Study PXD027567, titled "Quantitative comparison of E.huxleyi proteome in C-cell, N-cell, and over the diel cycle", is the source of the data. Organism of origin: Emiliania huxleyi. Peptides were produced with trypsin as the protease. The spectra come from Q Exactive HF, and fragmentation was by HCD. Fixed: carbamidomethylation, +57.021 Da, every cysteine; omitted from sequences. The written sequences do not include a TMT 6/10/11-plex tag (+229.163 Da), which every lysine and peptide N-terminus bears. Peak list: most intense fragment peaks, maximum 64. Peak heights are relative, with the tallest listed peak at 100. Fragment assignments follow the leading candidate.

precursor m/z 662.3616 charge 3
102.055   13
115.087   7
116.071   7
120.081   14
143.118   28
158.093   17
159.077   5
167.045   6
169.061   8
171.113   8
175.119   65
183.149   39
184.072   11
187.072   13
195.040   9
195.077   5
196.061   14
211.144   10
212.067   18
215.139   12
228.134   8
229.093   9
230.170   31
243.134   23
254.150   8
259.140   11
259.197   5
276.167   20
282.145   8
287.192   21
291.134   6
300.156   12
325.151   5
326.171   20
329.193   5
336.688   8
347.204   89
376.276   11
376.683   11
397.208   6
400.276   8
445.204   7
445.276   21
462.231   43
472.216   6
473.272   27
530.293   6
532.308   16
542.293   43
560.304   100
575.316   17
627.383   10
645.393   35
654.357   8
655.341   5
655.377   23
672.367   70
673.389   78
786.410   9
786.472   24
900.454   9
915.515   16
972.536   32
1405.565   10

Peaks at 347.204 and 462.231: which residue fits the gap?
The step is 115.027; aspartate (D) has residue mass 115.027 and matches it.

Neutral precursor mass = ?
M = (m/z − 1.00728) × 3 = 1984.063 Da.

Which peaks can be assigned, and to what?
immonium E 102.055 | internal-GL-CO 143.118 | y1-NH3 158.093 | internal-EG-CO 159.077 | internal-EG-H2O 169.061 | internal-GL 171.113 | y1 175.119 | internal-PI-CO 183.149 | internal-EG 187.072 | internal-PI 211.144 | internal-LE-CO 215.139 | internal-LN 228.134 | internal-NN 229.093 | tag ion 230.170 | internal-LE 243.134 | y2-NH3 259.140 | a1 259.197 | y2 276.167 | internal-LEG-H2O 282.145 | b1 287.192 | internal-LEG 300.156 | internal-PID 326.171 | y3-H2O 329.193 | y6 2+ 336.688 | y3 347.204 | internal-PIDA 397.208 | y4-NH3 445.204 | a2 445.276 | y4 462.231 | b2 473.272 | a3 532.308 | b3-H2O 542.293 | b3 560.304 | y5 575.316 | a4 645.393 | y6-H2O 654.357 | y6-NH3 655.341 | b4-H2O 655.377 | y6 672.367 | b4 673.389 | y7 786.410 | b5 786.472 | y8 900.454 | b6 915.515 | b7 972.536

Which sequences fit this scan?
GWSILEGLNNPIDATR
Assignment confidence: almost certain

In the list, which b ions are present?
b1, b2, b3, b4, b5, b6 and b7.

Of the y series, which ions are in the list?
y1, y2, y3, y4, y5, y6, y7 and y8.

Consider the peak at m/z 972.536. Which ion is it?
The peak at m/z 972.536 comes from b7, that is, the first 7 residues (GWSILEG), charge 1+.

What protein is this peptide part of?
Uncharacterized protein (EMIHUDRAFT_444395, R1CGD3), residues 46 to 61.